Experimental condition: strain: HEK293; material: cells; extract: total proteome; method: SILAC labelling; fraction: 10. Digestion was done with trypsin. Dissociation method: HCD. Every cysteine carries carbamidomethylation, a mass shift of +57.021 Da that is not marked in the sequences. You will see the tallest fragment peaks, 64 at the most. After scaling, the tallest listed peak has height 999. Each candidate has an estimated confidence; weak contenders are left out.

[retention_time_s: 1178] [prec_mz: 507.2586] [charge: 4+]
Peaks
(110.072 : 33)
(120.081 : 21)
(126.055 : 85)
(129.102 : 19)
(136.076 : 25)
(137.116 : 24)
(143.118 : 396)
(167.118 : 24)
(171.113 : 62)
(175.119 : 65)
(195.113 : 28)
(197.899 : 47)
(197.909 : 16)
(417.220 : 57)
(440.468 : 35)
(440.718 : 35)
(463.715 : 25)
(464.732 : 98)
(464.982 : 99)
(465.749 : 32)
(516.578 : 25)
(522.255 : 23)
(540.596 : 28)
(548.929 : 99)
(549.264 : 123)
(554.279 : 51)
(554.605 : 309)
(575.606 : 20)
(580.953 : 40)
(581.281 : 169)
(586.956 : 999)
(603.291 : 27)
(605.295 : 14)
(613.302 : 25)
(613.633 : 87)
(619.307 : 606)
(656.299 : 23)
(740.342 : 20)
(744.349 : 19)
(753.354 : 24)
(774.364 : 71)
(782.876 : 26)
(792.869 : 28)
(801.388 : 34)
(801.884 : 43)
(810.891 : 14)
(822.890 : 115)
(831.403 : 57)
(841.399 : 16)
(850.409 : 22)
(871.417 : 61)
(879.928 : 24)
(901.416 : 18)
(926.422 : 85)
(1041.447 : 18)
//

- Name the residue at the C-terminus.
  Arginine (R).

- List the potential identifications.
  GLPPPPRGGRDWGEHNQR
How sure: 0.99

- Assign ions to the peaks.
  110.072 H immonium | 143.118 a2 | 167.118 PP-CO internal | 171.113 b2 | 175.119 y1 | 195.113 PP internal | 417.220 y3 | 440.468 y15⁴⁺ | 440.718 y15⁴⁺+i | 463.715 y7²⁺ | 464.732 y16⁴⁺ | 464.982 y16⁴⁺+i | 522.255 y13³⁺ | 554.279 y4 | 554.605 y14³⁺ | 586.956 y15³⁺ | 619.307 y16³⁺ | 656.299 y11²⁺ | 740.342 y6 | 774.364 y13-NH3²⁺ | 782.876 y13²⁺ | 822.890 y14-NH3²⁺ | 831.403 y14²⁺ | 871.417 y15-NH3²⁺ | 879.928 y15²⁺ | 926.422 y7 | 1041.447 y8